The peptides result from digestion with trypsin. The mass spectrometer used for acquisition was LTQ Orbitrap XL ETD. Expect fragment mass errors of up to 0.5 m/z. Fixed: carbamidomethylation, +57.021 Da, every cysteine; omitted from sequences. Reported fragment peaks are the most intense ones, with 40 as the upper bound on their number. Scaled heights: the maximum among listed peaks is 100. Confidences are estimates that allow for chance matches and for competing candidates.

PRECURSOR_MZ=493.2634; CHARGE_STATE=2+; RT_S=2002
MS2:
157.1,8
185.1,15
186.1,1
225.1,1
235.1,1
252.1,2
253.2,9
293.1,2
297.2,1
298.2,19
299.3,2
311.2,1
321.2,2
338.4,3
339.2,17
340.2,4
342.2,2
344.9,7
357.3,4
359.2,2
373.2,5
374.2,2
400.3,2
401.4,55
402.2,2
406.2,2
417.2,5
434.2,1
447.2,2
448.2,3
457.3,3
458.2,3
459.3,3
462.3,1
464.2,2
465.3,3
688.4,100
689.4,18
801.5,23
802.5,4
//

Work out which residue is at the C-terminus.
K = lysine.

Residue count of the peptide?
It has 9 residues.

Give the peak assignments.
mz,ion
688.4,y6
344.9,y6(2+)
801.5,y7
401.4,y7(2+)
185.1,b2
298.2,b3
157.1,a2
689.4,y6 13C
802.5,y7 13C

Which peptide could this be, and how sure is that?
  ALLPEDAEK - very strong, 98%

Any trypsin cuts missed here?
Zero.